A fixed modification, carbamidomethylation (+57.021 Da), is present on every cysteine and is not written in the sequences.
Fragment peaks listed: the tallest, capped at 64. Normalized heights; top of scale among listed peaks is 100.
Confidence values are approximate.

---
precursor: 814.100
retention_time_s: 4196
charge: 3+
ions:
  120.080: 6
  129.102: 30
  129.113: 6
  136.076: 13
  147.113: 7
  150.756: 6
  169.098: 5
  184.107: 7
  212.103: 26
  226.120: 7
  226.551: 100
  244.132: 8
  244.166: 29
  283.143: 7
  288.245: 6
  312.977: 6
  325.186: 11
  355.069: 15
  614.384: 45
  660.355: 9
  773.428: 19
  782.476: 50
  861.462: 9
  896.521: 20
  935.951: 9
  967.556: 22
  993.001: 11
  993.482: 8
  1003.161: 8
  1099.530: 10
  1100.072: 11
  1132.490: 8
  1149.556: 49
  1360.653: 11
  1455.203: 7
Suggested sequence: GDRFALISSSDPNLANPAPGITVK
Match probability: 90%
Mods: none
Molecular formula: C107H174N30O35
Monoisotopic mass: 2439.2758 Da
Order taken from the database: G1-I7, S8-D11, P12-N13, P17-A18, P19-V23
Ions assigned: 120.080 [F immonium], 129.102 [y1-18], 129.113 [R immonium], 147.113 [y1], 226.120 [internal-APG], 325.186 [internal-PNL], 614.384 [y6], 773.428 [b7], 782.476 [y8], 896.521 [y9], 967.556 [y10], 1149.556 [b11], 1360.653 [b13]

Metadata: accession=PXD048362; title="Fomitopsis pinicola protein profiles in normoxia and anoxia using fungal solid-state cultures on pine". Sample source (organism): Fomitopsis pinicola. Protease: trypsin. Run on Orbitrap Exploris 480.